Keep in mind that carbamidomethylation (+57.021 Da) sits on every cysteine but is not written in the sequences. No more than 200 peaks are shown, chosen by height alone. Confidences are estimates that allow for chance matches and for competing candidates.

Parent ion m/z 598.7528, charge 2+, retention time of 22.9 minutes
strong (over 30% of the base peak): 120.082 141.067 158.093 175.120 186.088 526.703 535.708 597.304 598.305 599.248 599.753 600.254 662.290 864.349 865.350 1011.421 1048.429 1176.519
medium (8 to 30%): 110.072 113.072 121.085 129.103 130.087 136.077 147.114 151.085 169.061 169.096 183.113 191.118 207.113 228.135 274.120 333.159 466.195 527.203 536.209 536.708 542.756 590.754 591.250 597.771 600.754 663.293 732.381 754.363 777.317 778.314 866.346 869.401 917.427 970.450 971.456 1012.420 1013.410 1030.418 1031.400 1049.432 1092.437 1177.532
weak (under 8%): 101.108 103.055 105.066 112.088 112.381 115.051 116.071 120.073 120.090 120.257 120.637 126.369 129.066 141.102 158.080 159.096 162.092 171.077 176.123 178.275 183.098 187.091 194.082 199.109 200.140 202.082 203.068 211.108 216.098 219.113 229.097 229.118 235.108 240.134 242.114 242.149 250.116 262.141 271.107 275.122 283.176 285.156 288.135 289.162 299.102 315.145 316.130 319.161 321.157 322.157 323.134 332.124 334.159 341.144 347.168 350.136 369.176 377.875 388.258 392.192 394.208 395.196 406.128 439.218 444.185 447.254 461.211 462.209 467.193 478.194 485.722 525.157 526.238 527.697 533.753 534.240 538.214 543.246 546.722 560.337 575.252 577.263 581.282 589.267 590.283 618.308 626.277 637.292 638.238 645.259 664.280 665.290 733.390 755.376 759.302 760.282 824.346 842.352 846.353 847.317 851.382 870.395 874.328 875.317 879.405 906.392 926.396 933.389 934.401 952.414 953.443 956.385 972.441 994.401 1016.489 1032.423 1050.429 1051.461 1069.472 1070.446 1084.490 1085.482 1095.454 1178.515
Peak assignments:
175.12 y(1) +R
347.17 y(3) +GD
461.21 y(4) +N
575.25 y(5) +N
288.14 y(5)++
662.29 y(6) +S
777.32 y(7) +D
864.35 y(8) +S
1011.42 y(9) +F
186.09 b(2) +NA
333.16 b(3) +F
444.19 y(4)-NH3
645.26 y(6)-NH3
323.13 y(6)-NH3++
759.30 y(7)-H2O
760.28 y(7)-NH3
847.32 y(8)-NH3
994.40 y(9)-NH3
169.06 b(2)-NH3
315.15 b(3)-H2O
316.13 b(3)-NH3
158.09 a(2)
191.12 int AF-CO
202.08 int SN
203.07 int SD
207.11 int FS-CO
219.11 int AF
235.11 int FS
332.12 int FSD-H2O
350.14 int FSD
112.09 Imm-R-NH3
120.08 Imm-F
159.10 a(2) M+1
176.12 y(1) M+1
187.09 b(2) M+1
334.16 b(3) M+1
663.29 y(6) M+1
778.31 y(7) M+1
865.35 y(8) M+1
1012.42 y(9) M+1
Possible peptides:
  NAFSDSNNGDR - high, 99%
PTMs: none | Calculated mass: 1195.4854 Da | Bond coverage: 8 of 10 | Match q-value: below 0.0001 | Source protein: TauD/TfdA-like domain-containing protein (CAALFM_C704310CA, A0A1D8PRK5) | Residues: 372-382 | Observed mass: 1195.491 Da

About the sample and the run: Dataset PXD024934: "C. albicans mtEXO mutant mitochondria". Organism of origin: Candida albicans. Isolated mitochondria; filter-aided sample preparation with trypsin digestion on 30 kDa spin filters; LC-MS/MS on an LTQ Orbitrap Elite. The sample: material: isolated mitochondria; extract: FASP trypsin digest. Digestion protease: trypsin. Fragmentation: HCD; instrument: LTQ Orbitrap Elite.